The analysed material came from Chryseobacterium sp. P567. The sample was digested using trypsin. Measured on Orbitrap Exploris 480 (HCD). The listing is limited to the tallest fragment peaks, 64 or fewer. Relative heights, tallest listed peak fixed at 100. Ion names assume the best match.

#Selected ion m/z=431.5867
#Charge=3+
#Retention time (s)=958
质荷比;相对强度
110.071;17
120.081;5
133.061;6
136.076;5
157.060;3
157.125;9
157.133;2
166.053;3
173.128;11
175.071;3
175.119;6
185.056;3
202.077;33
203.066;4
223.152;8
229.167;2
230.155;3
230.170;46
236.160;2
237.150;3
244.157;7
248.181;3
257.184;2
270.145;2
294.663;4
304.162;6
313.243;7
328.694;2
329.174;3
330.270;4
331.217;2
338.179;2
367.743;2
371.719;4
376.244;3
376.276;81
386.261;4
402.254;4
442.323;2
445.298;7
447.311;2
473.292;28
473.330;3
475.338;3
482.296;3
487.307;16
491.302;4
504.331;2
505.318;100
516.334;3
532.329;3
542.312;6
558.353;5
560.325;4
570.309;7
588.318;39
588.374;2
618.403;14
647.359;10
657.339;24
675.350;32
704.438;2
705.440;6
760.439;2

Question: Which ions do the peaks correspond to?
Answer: 505.318: y2, 376.276: y1, 230.170: whole tag, 588.318: b3, 675.350: b4, 473.292: b2, 657.339: b4-H2O, 487.307: y2-H2O, 618.403: y3, 647.359: a4, 244.157: y2-H2O^2+, 445.298: a2, 570.309: b3-H2O, 705.440: y4, 203.066: internal DS, 560.325: a3, 294.663: b3^2+, 185.056: internal DS-H2O, 237.150: b2^2+, 175.071: internal DS-CO, 329.174: b4-H2O^2+, 338.179: b4^2+

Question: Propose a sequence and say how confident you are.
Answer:
#1 DK[+229.1629]DSIEK[+229.1629] [95%]

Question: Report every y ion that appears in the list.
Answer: y1, y2, y3 and y4.

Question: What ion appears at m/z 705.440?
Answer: Assignment for m/z 705.440: y4, i.e. the last 4 residues (SIEK), charge 1+.